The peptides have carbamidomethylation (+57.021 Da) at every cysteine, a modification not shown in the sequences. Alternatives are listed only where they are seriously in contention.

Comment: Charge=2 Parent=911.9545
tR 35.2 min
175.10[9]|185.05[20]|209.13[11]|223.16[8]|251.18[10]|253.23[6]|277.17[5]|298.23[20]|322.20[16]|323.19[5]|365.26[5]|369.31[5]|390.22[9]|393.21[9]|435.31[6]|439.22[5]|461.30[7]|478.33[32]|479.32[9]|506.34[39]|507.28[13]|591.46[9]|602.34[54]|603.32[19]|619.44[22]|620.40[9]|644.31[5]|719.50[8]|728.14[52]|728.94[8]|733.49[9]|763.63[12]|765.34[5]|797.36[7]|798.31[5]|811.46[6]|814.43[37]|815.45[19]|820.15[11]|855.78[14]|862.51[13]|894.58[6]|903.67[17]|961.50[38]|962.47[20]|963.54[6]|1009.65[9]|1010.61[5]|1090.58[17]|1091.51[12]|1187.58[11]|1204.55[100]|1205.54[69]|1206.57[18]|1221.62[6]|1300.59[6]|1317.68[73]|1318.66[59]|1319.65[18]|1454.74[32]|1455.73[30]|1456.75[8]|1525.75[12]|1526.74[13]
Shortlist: {"IALAHLNEFPDYYTR": "probable, 90%"}
Modifications: none; Calculated monoisotopic mass: 1821.9050 Da; Mass error: -5.8 ppm; Share of listed intensity explained: 81%; Neutral mass: 1821.894 Da; Residues whose order the peaks leave open: P10-D11, Y13-T14
Peak labels: y1 175.10; b2 185.05; b3 298.23; b4 369.31; y3 439.22; a5 478.33; b5 506.34; b5 13C 507.28; a6 591.46; y4 602.34; y4 13C 603.32; b6 619.44; b6 13C 620.40; y11++ 728.14; b7 733.49; y12++ 763.63; y6-NH3 797.36; y6 814.43; y6 13C 815.45; y13++ 820.15; y14++ 855.78; b8 862.51; y7 961.50; y7 13C 962.47; b9 1009.65; b9 13C 1010.61; y8 1090.58; y8 13C 1091.51; y9-NH3 1187.58; y9 1204.55; y9 13C 1205.54; b11 1221.62; y10-NH3 1300.59; y10 1317.68; y10 13C 1318.66; y11 1454.74; y11 13C 1455.73; y12 1525.75; y12 13C 1526.74

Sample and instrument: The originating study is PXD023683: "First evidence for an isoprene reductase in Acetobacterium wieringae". Conditions of this sample: organism: enrichment culture (Acetobacterium wieringae and Comamonas sp.); material: cells; medium: H2/bicarbonate minimal medium; treatment: isoprene; time: 10 days. The proteins underwent trypsin digestion. The measurements used Orbitrap Fusion Lumos as the mass spectrometer and HCD for fragmentation. Fragment tolerance: 0.5 m/z.